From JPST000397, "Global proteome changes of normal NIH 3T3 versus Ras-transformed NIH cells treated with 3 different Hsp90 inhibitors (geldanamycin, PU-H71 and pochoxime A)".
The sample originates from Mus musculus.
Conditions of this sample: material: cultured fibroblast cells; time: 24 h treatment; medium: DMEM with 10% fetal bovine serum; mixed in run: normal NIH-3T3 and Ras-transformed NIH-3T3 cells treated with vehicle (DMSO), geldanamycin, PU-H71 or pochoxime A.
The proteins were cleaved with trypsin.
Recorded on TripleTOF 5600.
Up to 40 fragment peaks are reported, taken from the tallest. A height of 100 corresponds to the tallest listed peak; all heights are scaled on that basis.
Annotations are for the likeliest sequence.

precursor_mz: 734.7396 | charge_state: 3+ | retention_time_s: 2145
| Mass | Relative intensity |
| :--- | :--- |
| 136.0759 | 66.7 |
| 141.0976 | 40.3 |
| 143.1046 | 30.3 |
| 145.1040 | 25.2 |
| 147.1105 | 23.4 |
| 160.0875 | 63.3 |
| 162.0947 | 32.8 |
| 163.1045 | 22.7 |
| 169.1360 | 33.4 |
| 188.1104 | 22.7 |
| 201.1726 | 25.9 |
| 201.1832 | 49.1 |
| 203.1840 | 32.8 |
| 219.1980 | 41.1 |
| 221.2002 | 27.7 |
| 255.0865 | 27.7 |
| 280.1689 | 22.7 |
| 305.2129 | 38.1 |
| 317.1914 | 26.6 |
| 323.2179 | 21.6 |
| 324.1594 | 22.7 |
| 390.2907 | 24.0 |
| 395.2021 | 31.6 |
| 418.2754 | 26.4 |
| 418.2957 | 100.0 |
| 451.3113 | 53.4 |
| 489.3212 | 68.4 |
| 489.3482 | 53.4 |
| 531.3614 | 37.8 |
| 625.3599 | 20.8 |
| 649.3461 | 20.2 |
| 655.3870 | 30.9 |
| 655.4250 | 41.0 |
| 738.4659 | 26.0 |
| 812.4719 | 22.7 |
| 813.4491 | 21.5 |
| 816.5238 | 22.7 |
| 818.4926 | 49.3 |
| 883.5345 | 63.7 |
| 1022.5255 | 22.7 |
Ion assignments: 451.31 (y1 +K[+304.2054]) | 1022.53 (y6) | 418.30 (b1 +[+304.2054]-I) | 812.47 (b5) | 883.53 (b6 +A) | 136.08 (Y immonium) | 305.21 (intact tag)
Matches: {"[+304.2054]-IAPPEAPVTGYM[+15.9949]FGK[+304.2054]": 0.90}
Theoretical neutral mass: 2201.2016 Da
Precursor mass error: -2.1 ppm
Intensity explained: 26%
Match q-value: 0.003
Protein: Poly [ADP-ribose] polymerase 1 (Parp1, P11103)
Species: Mus musculus
Precursor neutral mass: 2201.197 Da
Order not fixed by the main ion series: A2-E5, P7-T9, G10-G14